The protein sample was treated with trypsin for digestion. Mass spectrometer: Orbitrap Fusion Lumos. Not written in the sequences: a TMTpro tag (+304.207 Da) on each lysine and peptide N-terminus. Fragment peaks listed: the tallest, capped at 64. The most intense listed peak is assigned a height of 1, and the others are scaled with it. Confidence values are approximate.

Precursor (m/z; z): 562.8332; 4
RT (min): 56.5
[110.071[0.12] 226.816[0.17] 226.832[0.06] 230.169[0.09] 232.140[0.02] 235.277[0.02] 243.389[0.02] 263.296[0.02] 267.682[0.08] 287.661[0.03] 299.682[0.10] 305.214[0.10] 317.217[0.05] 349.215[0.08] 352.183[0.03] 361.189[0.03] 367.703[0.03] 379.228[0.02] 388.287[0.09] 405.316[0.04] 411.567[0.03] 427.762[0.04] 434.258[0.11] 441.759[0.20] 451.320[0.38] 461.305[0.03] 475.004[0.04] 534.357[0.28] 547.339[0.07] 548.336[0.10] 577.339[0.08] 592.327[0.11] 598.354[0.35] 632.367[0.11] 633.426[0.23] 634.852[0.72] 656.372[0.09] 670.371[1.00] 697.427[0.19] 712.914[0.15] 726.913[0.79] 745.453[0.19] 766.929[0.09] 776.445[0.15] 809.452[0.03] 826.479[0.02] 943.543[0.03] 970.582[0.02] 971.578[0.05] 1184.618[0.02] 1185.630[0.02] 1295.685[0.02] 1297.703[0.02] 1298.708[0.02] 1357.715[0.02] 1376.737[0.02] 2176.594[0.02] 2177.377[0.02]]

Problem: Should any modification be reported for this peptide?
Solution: Yes. To report: oxidation on M11.

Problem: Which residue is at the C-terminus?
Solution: Lysine, written K.

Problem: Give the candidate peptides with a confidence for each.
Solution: ETGEKDALVVM(ox)K, probability 99%

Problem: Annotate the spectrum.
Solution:
ion	m/z
y1	451.320
y2	598.354
y2(2+)	299.682
y3	697.427
y3(2+)	349.215
b1	434.258
b3	592.327
b5(2+)	577.339
b6(2+)	634.852
b7(2+)	670.371
b8(2+)	726.913
b9(2+)	776.445
y2-CH4SO	534.357
y2-CH4SO(2+)	267.682
y3-CH4SO	633.426
y3-CH4SO(2+)	317.217
KD internal	548.336
whole tag	305.214

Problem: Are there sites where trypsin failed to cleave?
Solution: 1 (after K5).

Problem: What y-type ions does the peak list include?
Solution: y1, y2 and y3.

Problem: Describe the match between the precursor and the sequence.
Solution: The expected m/z is 562.8314, making the error +3.1 ppm.

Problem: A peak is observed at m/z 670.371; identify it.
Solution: Assignment for m/z 670.371: b7(2+), i.e. the first 7 residues (ETGEKDA), charge 2+.